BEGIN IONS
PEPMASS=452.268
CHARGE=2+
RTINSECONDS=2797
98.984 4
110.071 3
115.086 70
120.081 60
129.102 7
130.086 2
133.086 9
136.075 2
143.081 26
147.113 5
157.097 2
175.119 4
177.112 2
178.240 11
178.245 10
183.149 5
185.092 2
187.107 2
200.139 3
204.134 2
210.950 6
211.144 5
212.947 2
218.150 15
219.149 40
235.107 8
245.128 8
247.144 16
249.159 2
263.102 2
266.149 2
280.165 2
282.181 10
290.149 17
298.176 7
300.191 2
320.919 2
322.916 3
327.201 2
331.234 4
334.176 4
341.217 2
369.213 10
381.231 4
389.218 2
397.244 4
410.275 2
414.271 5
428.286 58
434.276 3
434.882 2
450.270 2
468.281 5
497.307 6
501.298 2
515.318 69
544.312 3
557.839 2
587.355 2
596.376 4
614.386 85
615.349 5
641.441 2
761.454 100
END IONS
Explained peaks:
115.086 → a1
120.081 → imm F
129.102 → y1-H2O
130.086 → y1-NH3
143.081 → b1
147.113 → y1
157.097 → SP-CO internal
183.149 → PL-CO internal
185.092 → SP internal
187.107 → VS internal
200.139 → y2-H2O
211.144 → PL internal
218.150 → y2
219.149 → FV-CO internal
247.144 → FV internal
249.159 → y5-H2O^2
280.165 → SPL-H2O internal
282.181 → PLA internal
290.149 → b2
298.176 → SPL internal
331.234 → y3
334.176 → FVS internal
369.213 → SPLA internal
381.231 → y7^2
389.218 → b3
397.244 → VSPL internal
410.275 → y4-H2O
428.286 → y4
497.307 → y5-H2O
515.318 → y5
596.376 → y6-H2O
614.386 → y6
761.454 → y7
Leading candidate: [Carbamyl]-VFVSPLAK
Estimated probability: 0.85
Calculated mass: 902.5226 Da | Intensity explained: 85% | Bonds covered: 7 of 7 | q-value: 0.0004 | Organism: Homo sapiens | Precursor neutral mass: 902.521 Da | Residues whose order the peaks leave open: none

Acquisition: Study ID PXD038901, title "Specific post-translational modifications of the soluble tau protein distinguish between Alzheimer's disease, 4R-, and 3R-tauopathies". The sample derives from Homo sapiens. The sample: material: post mortem brain cortex. Digestion enzyme: trypsin. Instrument and fragmentation method: Orbitrap Fusion Lumos, HCD.